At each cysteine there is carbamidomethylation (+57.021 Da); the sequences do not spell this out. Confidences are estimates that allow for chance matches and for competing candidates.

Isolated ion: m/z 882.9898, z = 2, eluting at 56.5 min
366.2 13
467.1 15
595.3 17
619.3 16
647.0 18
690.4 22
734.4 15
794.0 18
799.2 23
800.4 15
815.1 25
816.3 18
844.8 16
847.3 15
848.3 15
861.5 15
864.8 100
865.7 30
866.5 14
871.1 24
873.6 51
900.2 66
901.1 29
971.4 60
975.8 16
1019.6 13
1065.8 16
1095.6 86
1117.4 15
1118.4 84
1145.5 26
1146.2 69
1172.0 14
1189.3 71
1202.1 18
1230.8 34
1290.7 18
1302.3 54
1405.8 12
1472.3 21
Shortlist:
  YEGLIAFAPFEVALPK	0.90
Modifications: none
Chemical formula: C87H129N17O22
Calculated monoisotopic mass: 1763.9498 Da
Cleavages seen: 5 of 15
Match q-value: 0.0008
Protein's organism: Trichococcus patagoniensis
Precursor neutral mass: 1763.965 Da
Residues the ladder does not order: Y1-L4, P9-K16
Annotation: 1118.4 (y10); 1189.3 (y11); 900.2 (y8); 971.4 (y9); 1302.3 (y12); 873.6 (precursor-H2O^2); 901.1 (y8 isotope); 647.0 (b6); 794.0 (b7); 595.3 (y11^2)

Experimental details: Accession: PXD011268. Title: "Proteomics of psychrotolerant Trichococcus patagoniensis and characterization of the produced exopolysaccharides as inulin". Sample origin: Trichococcus patagoniensis. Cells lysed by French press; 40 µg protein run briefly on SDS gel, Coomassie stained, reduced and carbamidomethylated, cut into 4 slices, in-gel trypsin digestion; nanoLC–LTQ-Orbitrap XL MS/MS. Recorded for this sample: strain: DSM 18806T; material: cells; treatment: growth at 0 °C; extract: French press lysate, in-gel tryptic digest; fraction: gel slice b. Digest: trypsin. Which fragmentation method? CID. Fragment m/z values are accurate only to about 0.5.